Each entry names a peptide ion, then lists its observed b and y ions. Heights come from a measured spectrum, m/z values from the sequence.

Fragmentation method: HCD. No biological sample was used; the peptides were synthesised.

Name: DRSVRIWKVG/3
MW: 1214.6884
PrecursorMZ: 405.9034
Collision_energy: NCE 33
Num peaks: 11
152.105 1 y(3)++
175.108 12 y(2)
272.135 4 b(2)
303.203 2 y(3)
307.672 13 b(5)++
359.167 2 b(3)
364.214 7 b(6)++
457.254 30 b(7)++
472.787 2 y(8)++
489.282 2 y(4)
521.301 100 b(8)++

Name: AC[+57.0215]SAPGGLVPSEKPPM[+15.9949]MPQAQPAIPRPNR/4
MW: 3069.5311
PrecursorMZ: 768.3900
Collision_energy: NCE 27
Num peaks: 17
232.075 14 b(2)
319.107 13 b(3)
390.144 9 b(4)
606.315 10 y(16)+++
672.878 3 y(12)++
714.324 2 b(8)
753.389 76 y(20)+++
786.412 14 y(21)+++
813.392 2 b(9)
843.114 2 y(23)+++
862.121 6 y(24)+++
894.472 100 y(25)+++
908.969 18 y(16)++
918.151 6 y(26)+++
947.162 18 y(27)+++
1129.580 43 y(20)++
1179.115 3 y(21)++

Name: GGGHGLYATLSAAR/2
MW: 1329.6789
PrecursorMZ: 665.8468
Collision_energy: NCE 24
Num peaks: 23
175.119 13 y(1)
246.156 5 y(2)
309.131 82 b(4)
317.193 6 y(3)
366.152 43 b(5)
404.225 20 y(4)
479.236 87 b(6)
517.309 11 y(5)
580.315 70 y(11)++
608.825 27 y(12)++
618.357 34 y(6)
637.336 12 y(13)++
642.299 49 b(7)
689.394 82 y(7)
713.337 22 b(8)
814.384 8 b(9)
852.457 90 y(8)
927.468 9 b(10)
965.541 33 y(9)
1014.500 3 b(11)
1022.563 100 y(10)
1085.537 4 b(12)
1156.575 6 b(13)

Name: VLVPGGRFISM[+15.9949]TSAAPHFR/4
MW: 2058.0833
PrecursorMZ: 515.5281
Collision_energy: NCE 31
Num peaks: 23
175.119 6 y(1)
213.160 100 b(2)
230.127 4 y(3)++
278.653 28 y(4)++
312.228 8 b(3)
314.172 9 y(5)++
322.187 4 y(2)
349.690 3 y(6)++
393.206 3 y(7)++
443.730 3 y(8)++
459.246 10 y(3)
517.248 10 y(9)++
550.944 2 y(15)+++
556.299 78 y(4)
583.295 49 y(16)+++
616.318 3 y(17)+++
627.336 27 y(5)
698.373 32 y(6)
785.405 24 y(7)
797.401 3 y(14)++
825.912 20 y(15)++
874.438 16 y(16)++
886.453 13 y(8)

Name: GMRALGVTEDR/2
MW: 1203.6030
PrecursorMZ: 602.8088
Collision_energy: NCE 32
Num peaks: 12
175.119 100 y(1)
290.146 51 y(2)
345.170 8 b(3)
520.236 13 y(4)
586.313 27 b(6)
676.326 29 y(6)
685.381 25 b(7)
786.429 8 b(8)
789.410 24 y(7)
860.447 41 y(8)
915.472 45 b(9)
1030.499 51 b(10)

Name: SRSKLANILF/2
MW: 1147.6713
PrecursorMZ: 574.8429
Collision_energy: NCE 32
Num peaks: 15
166.086 17 y(1)
244.140 4 b(2)
279.170 32 y(2)
286.679 1 b(5)++
322.198 3 b(6)++
331.172 2 b(3)
379.219 15 b(7)++
435.761 100 b(8)++
459.267 8 b(4)
492.303 36 b(9)++
572.352 18 b(5)
643.389 22 b(6)
757.432 38 b(7)
870.516 55 b(8)
983.600 5 b(9)

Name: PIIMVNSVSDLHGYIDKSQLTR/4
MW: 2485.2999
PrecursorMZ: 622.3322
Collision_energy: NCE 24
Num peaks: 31
175.119 7 y(1)
211.144 85 b(2)
324.228 37 b(3)
366.722 7 y(6)++
389.251 5 y(3)
439.902 11 y(11)+++
455.269 16 b(4)
477.597 12 y(12)+++
517.309 6 y(4)
544.950 13 y(14)+++
554.337 13 b(5)
577.972 10 y(15)+++
590.820 22 y(10)++
606.983 23 y(16)+++
644.997 38 y(17)+++
659.349 32 y(11)++
668.380 8 b(6)
678.020 36 y(18)+++
715.891 10 y(12)++
721.700 46 y(19)+++
755.412 14 b(7)
759.395 72 y(20)+++
773.405 26 y(13)++
816.921 100 y(14)++
820.429 9 b(15)++
847.463 9 y(7)
866.455 28 y(15)++
909.971 20 y(16)++
966.992 57 y(17)++
1016.527 50 y(18)++
1082.047 17 y(19)++

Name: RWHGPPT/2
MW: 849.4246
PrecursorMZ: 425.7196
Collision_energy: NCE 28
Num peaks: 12
217.118 26 y(2)
269.138 46 b(4)++
314.171 37 y(3)
317.664 55 b(5)++
343.188 6 b(2)
366.190 4 b(6)++
371.193 8 y(4)
480.247 29 b(3)
508.251 3 y(5)
537.268 100 b(4)
634.321 6 b(5)
694.331 1 y(6)

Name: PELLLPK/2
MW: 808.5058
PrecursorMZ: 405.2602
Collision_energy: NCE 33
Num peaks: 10
147.113 15 y(1)
227.103 41 b(2)
244.166 100 y(2)
340.187 45 b(3)
357.250 11 y(3)
453.271 27 b(4)
470.334 4 y(4)
566.355 5 b(5)
583.418 13 y(5)
712.460 15 y(6)

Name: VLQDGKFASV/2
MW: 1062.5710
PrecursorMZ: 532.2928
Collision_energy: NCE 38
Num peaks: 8
118.086 89 y(1)
205.118 100 y(2)
213.160 83 b(2)
423.224 13 y(4)
551.319 17 y(5)
608.340 34 y(6)
723.367 64 y(7)
851.426 17 y(8)

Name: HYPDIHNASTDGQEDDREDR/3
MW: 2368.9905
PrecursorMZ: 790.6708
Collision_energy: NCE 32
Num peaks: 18
175.119 13 y(1)
288.148 6 y(4)++
290.146 6 y(2)
301.130 100 b(2)
345.662 6 y(5)++
560.237 14 y(9)++
575.290 2 y(4)
626.293 2 b(5)
668.274 2 y(11)++
711.790 2 y(12)++
747.309 2 y(13)++
804.330 5 y(14)++
805.344 5 y(6)
872.859 8 y(15)++
929.402 14 y(16)++
1035.441 76 y(18)++
1116.973 4 y(19)++
1119.466 8 y(9)

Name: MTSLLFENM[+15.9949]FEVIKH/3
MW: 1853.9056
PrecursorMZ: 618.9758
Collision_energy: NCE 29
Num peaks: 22
156.077 100 y(1)
233.095 55 b(2)
284.172 39 y(2)
320.127 10 b(3)
397.256 22 y(3)
433.212 5 b(4)
460.239 5 y(7)++
496.324 16 y(4)
517.260 12 y(8)++
581.782 14 y(9)++
625.367 15 y(5)
655.316 80 y(10)++
711.858 66 y(11)++
768.400 23 y(12)++
772.435 20 y(6)
811.916 61 y(13)++
862.440 46 y(14)++
919.471 8 y(7)
1033.514 23 y(8)
1162.556 22 y(9)
1309.625 30 y(10)
1422.709 5 y(11)

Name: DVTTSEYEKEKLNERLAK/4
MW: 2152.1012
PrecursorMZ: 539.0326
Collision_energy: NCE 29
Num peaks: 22
147.113 8 y(1)
215.103 22 b(2)
244.171 3 y(4)++
316.150 4 b(3)
422.256 1 y(7)++
486.303 2 y(8)++
487.335 1 y(4)
507.619 3 y(12)+++
550.633 2 y(13)+++
550.825 3 y(9)++
579.644 27 y(14)+++
613.327 35 y(15)+++
614.872 5 y(10)++
647.009 100 y(16)+++
679.394 5 y(11)++
730.421 4 y(6)
760.925 15 y(12)++
825.446 10 y(13)++
843.505 4 y(7)
868.963 47 y(14)++
919.486 6 y(15)++
1100.642 1 y(9)

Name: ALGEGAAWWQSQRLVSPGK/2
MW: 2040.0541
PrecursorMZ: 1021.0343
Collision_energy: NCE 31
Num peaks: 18
147.113 19 y(1)
185.128 19 b(2)
204.134 24 y(2)
301.187 100 y(3)
388.219 90 y(4)
570.288 16 b(7)
721.352 22 b(13)++
736.394 13 y(12)++
756.367 15 b(8)
928.974 13 y(17)++
971.563 21 y(9)
985.516 26 y(18)++
1099.622 43 y(10)
1285.701 60 y(11)
1471.781 39 y(12)
1542.818 17 y(13)
1653.850 30 b(15)
1740.882 18 b(16)